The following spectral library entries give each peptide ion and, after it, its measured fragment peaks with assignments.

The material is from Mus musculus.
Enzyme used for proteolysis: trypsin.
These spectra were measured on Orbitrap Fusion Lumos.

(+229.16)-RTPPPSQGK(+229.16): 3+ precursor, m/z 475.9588
175.119/14
193.640/8 b1++
200.642/10
208.153/6
222.151/7
230.171/43 intact tag
248.181/46
270.180/28
270.677/39
284.177/7 b3-NH3++
319.204/10
327.219/24
341.217/62 b4++
344.251/17
369.246/6
376.277/19 y1
386.273/15 b1
389.744/13 b5++
401.764/8
419.262/10
421.752/23 y6++
426.267/9
433.260/7 b6++
433.298/48 y2
442.299/12
443.752/15
444.290/100
459.325/10 a2
470.294/76 b2-NH3
534.805/7
544.331/17 y3-NH3
561.357/23 y3
634.871/13
636.375/12
648.390/38 y4
729.448/14
730.446/18
732.458/9
745.443/40 y5
842.495/13 y6
Probability: 99%

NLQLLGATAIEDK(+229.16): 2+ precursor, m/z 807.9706
120.081/27
136.076/30
159.092/8
175.119/27
176.160/9
183.113/6
197.129/8
199.108/7
200.140/25 a2
212.103/8
213.087/7
214.155/15 internal LQ-CO
215.140/7
228.135/21 b2
230.171/100 intact tag
242.150/20 internal LQ
248.181/13
299.172/6
339.167/8 b3-NH3
339.233/6
356.194/35 b3
359.213/7
376.276/83 y1
383.229/9
429.720/10
433.298/8
452.250/6 b4-NH3
469.278/9 b4
475.344/7
480.774/7
489.360/10
491.303/16 y2
520.771/9
602.331/7 y3-H2O
620.346/26 y3
679.356/6
733.428/10 y4
976.556/7 y7
1033.575/16 y8
1048.423/6
Probability: 99%

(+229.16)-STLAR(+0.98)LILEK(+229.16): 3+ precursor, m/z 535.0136
158.093/16
186.124/7
199.181/15 internal LI-CO
215.140/4 internal TL
227.176/5 internal LI
229.130/7 internal AR(+0.98)
230.171/26 intact tag
243.135/2 internal LE
248.181/2
301.690/2
317.203/5 b1
371.720/2 b5-NH3++
376.277/58 y1
390.256/3 a2
400.240/3 b2-H2O
406.266/3
415.272/4
418.251/22 b2
487.309/15 y2-H2O
503.340/11 a3
505.320/87 y2
513.324/3 b3-H2O
531.335/59 b3
574.377/7 a4
600.392/3 y3-H2O
601.388/19
602.372/83 b4
617.401/3
618.404/100 y3
714.436/4
716.452/52
731.488/29 y4
742.431/62 b5-NH3
759.457/27 b5
827.520/4
829.536/4
844.569/6 y5
855.515/24 b6-NH3
872.541/17 b6
968.599/2 b7-NH3
Probability: 90%

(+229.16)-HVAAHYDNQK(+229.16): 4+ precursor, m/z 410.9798
136.076/58 imm Y
148.076/24
157.126/9
170.121/35
173.150/6
175.119/13
175.157/5
176.160/8
181.109/12 internal AH-CO
182.093/12
184.119/13 b1++
193.097/27
209.104/11 internal AH
230.171/100 intact tag
233.653/5 b2++
239.817/9
246.157/5
248.181/52
269.172/5 b3++
280.141/8 internal AAH
301.208/6
303.224/4
313.244/6
327.079/14
339.235/14 a1
359.222/13
367.230/56 b1
369.126/6
376.276/55 y1
383.216/12
386.260/5
402.256/7
466.298/23 b2
487.308/18 y2-NH3
537.335/40 b3
580.377/7 a4
608.372/45 b4
662.404/6
663.401/9
665.414/5
Probability: 98%